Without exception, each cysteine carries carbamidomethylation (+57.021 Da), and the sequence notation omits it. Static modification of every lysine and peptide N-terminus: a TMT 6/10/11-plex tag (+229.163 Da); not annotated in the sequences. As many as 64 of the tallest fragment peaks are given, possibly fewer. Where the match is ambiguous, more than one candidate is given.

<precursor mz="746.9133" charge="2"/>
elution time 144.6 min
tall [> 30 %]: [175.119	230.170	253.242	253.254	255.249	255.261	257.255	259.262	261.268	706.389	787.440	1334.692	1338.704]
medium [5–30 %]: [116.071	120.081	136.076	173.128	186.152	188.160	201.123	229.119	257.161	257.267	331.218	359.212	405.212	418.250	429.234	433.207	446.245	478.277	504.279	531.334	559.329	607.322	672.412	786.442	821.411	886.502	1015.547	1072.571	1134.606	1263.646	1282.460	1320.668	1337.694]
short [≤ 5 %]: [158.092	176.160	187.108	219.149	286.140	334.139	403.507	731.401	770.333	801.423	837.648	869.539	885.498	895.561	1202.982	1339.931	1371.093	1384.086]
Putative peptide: ESIIDVEGFVR [0.99]
Formula: C64[13C]4H110N15[15N]O21; Matched intensity: 44%; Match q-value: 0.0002; Measured neutral mass: 1491.812 Da; Residues the ladder does not order: F9-V10
Assignments: 787.44 -> b(5), 706.39 -> y(6), 230.17 -> intact tag, 175.12 -> y(1), 559.33 -> b(3), 478.28 -> y(4), 359.21 -> b(1), 120.08 -> imm F, 331.22 -> a(1), 446.25 -> b(2), 1072.57 -> b(8), 672.41 -> b(4), 1134.61 -> y(10), 886.50 -> b(6), 257.16 -> y(2)-NH3, 821.41 -> y(7), 418.25 -> a(2), 1015.55 -> b(7), 531.33 -> a(3), 429.23 -> int(SIID), 607.32 -> y(5), 433.21 -> int(VEGF), 286.14 -> int(VEG), 158.09 -> y(1)-NH3, 334.14 -> int(EGF)

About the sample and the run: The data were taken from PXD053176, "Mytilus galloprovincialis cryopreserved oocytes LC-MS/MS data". The origin of the sample is Mytilus galloprovincialis. Conditions of this sample: material: oocytes; multiplexed conditions: seawater control, DMSO 1.5 M, ethylene glycol 1.5 M, each cryoprotectant with flash freezing or monitored slow freezing; fraction: 3. Peptides were produced with trypsin as the protease. Instrument: LTQ Orbitrap Elite.